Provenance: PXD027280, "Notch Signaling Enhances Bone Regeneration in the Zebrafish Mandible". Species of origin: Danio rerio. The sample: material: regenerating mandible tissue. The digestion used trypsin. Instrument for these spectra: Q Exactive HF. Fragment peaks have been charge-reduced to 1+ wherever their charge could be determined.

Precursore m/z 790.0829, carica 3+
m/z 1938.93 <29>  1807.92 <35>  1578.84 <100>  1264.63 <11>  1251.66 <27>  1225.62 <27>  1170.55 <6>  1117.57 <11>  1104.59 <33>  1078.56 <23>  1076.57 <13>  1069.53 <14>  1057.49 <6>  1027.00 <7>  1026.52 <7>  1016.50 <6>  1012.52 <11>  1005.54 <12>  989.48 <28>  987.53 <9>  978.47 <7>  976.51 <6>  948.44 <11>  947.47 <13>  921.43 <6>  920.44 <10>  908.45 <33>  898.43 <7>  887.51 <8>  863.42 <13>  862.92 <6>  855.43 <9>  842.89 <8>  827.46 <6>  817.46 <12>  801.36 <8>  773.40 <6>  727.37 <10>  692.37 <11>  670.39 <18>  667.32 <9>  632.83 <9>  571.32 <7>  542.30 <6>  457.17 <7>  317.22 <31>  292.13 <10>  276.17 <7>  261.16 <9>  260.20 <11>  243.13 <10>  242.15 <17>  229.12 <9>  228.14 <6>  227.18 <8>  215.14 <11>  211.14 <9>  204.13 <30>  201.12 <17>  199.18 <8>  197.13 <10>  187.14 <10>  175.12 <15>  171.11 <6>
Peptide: DRVTVVFSTVFKDDDDVIIGK, probability 0.99
Modified residues: none
Calculated monoisotopic mass: 2367.2322 Da
Mass error: -2.2 ppm
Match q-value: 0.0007
Source protein: Arp2/3 complex 34 kDa subunit (arpc2, Q6P2T5)
Observed mass: 2367.227 Da
Assigned peaks:
204.13 y2
317.22 y3
571.32 b5
632.83 y11++
670.39 b6
817.46 b7
862.92 b15++
863.42 b15++ iso1
920.44 b16++
987.53 b9-H2O
989.48 y9
1005.54 b9
1026.52 b18++
1104.59 b10
1117.57 y10
1251.66 b11
1264.63 y11
1938.93 b17